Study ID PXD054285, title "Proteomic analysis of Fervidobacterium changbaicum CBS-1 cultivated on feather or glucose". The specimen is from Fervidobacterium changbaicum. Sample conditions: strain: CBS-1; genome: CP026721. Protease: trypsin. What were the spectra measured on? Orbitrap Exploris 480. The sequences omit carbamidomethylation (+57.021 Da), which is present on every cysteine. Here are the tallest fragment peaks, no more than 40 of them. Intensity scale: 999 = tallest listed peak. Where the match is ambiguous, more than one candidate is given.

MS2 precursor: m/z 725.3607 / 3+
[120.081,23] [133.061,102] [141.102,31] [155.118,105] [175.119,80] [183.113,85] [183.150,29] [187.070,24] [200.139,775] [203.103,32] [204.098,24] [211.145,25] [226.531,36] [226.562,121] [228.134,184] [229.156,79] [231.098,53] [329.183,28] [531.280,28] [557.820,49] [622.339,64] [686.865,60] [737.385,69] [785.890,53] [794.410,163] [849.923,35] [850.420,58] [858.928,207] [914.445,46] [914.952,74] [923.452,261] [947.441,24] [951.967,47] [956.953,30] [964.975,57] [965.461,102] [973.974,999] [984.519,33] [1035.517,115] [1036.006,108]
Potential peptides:
* NITEENTEEINSLREQVR: firm, 99%
Mods: none
Molecular formula: C88H148N28O36
Theoretical neutral mass: 2173.0611 Da
Share of listed intensity explained: 77%
Species: Fervidobacterium changbaicum
Precursor neutral mass: 2173.060 Da
Order not shown by the fragments: N1-I2, I10-V17
Fragment ions:
- y16^2, 973.97
- a2, 200.14
- y15^2, 923.45
- y14^2, 858.93
- b2, 228.13
- y13^2, 794.41
- y16-NH3^2, 965.46
- y1, 175.12
- y15-H2O^2 M+1, 914.95
- y12^2, 737.39
- y10^2, 622.34
- y11^2, 686.87
- y14-NH3^2, 850.42
- y16-H2O^2, 964.98
- y13-NH3^2, 785.89
- internal-TE, 231.10
- y9^2, 557.82
- y15-H2O^2, 914.45
- y14-H2O^2, 849.92
- y8-NH3, 984.52
- internal-TE-CO, 203.10
- b3, 329.18